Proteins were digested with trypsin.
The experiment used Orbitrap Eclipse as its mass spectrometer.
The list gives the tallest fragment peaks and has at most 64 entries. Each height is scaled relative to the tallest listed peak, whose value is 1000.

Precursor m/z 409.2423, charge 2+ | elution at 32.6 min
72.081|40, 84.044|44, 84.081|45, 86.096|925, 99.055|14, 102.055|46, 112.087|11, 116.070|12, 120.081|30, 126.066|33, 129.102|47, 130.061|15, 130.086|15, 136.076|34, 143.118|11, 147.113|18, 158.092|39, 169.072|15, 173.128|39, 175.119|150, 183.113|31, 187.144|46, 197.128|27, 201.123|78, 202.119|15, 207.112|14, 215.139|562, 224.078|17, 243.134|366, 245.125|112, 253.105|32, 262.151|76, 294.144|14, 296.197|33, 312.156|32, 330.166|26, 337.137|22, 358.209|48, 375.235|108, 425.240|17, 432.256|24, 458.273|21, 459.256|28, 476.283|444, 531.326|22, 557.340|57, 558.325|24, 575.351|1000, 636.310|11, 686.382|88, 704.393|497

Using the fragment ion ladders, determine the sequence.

The precursor sits at m/z 409.2423 with charge 2+, so the neutral mass is 816.470 Da.

y-ion series, C-terminus onward, starting at 19.018 (water plus a proton):
y1 175.119: +156.101 = R
y2 262.151: +87.032 = S
y3 375.235: +113.084 = L/I
y4 476.283: +101.048 = T
y5 575.351: +99.068 = V
y6 704.393: +129.042 = E
Last y ion to whole peptide (MH+): 113.08 = L/I

The matched peptide reads IEVTISR and has a calculated mass of 816.471 Da. Telling L from I takes more than these masses.

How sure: confident, 99%
Fragment assignments:
m/z 575.351: y5
m/z 86.096: imm. L/I
m/z 215.139: a2
m/z 704.393: y6
m/z 476.283: y4
m/z 243.134: b2
m/z 175.119: y1
m/z 245.125: y2-NH3
m/z 375.235: y3
m/z 686.382: y6-H2O
m/z 201.123: internal VT
m/z 262.151: y2
m/z 557.340: y5-H2O
m/z 358.209: y3-NH3
m/z 102.055: imm. E
m/z 84.044: imm. E-H2O
m/z 72.081: imm. V
m/z 158.092: y1-NH3
m/z 173.128: internal VT-CO
m/z 312.156: internal EVT-H2O
m/z 183.113: internal VT-H2O
m/z 459.256: y4-NH3
m/z 330.166: internal EVT
m/z 558.325: y5-NH3
m/z 458.273: y4-H2O
m/z 425.240: b4-H2O
m/z 112.087: imm. R-NH3